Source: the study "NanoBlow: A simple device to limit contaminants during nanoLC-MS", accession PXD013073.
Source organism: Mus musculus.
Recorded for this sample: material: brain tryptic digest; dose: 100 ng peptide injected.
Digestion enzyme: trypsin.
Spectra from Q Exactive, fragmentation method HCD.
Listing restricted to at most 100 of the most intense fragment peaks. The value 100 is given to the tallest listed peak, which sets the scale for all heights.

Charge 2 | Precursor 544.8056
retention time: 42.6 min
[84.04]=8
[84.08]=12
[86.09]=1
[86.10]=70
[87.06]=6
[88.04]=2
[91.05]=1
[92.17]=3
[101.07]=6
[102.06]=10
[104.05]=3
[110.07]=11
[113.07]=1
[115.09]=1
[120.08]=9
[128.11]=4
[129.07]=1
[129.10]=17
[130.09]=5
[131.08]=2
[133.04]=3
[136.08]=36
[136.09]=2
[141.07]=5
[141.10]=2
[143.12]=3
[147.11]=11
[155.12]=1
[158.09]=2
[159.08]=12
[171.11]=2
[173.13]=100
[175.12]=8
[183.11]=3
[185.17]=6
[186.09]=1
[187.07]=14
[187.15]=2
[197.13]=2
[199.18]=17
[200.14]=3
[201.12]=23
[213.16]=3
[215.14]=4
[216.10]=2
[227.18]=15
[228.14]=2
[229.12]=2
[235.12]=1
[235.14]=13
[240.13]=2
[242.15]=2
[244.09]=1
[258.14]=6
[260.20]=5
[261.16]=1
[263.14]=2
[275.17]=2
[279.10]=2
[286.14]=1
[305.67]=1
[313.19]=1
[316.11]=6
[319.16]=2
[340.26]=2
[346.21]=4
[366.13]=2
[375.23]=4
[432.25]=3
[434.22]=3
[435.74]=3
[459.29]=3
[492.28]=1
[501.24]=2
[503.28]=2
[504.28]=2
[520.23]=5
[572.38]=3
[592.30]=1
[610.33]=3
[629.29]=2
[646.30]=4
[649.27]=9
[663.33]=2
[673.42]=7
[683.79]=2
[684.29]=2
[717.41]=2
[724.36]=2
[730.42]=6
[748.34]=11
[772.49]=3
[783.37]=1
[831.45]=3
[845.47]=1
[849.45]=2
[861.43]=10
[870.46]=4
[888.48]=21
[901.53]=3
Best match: SIGTGGIQDLK 0.99
Elemental formula: C46H81N13O17
Intensity explained: 53%
Protein match: Exocyst complex component 5 (Exoc5, Q3TPX4)
Location: 378-388
Precursor neutral mass: 1087.597 Da
Stretches of unproven order: S1-I2, G5-I7, Q8-D9
Assignments: a_2 = 173.13, immonium L/I = 86.10, b_2 = 201.12, y_9 = 888.48, y_1-H2O = 129.10, internal GT = 159.08, immonium K-NH3 = 84.08, y_1 = 147.11, immonium Q-NH3 = 84.04, y_7 = 730.42, immonium Q = 101.07, b_3 = 258.14, internal GT-H2O = 141.07, y_2 = 260.20, y_1-NH3 = 130.09, y_9-H2O = 870.46, b_2-H2O = 183.11, y_9-H2O²⁺ = 435.74, internal IG-CO = 143.12, y_8 = 831.45, internal GT-CO = 131.08, b_3-H2O = 240.13, internal GGI = 228.14, internal DL = 229.12, internal IG = 171.11, internal IQ = 242.15, immonium D = 88.04, y_4 = 503.28, internal GTG = 216.10, y_10-H2O²⁺ = 492.28, internal QD = 244.09